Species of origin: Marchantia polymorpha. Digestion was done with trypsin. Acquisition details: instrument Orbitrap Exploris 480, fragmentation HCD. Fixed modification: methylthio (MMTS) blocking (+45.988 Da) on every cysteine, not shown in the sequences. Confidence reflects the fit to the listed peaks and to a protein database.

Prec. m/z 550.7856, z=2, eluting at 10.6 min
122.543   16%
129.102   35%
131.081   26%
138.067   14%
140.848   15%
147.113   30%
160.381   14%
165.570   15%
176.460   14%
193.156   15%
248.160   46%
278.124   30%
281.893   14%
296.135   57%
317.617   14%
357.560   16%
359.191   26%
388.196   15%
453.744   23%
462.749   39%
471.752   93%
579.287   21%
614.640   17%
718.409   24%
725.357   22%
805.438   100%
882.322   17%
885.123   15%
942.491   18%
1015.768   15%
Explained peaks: 147.113 y1 | 248.160 y2 | 718.409 y6 | 805.438 y7 | 942.491 y8 | 471.752 y8 2+ | 296.135 b3 | 725.357 b7 | 129.102 y1-H2O | 359.191 y3-NH3 | 462.749 y8-H2O 2+ | 278.124 b3-H2O | 579.287 b6-H2O | 131.081 a2
Best hit: SAHSTLQQTK, high
Modified residues: none | Explained intensity: 70% | Protein: C2 domain-containing protein (AXG93_879s1070, A0A176WS12) | Stretches of unproven order: S1-A2, T5-Q7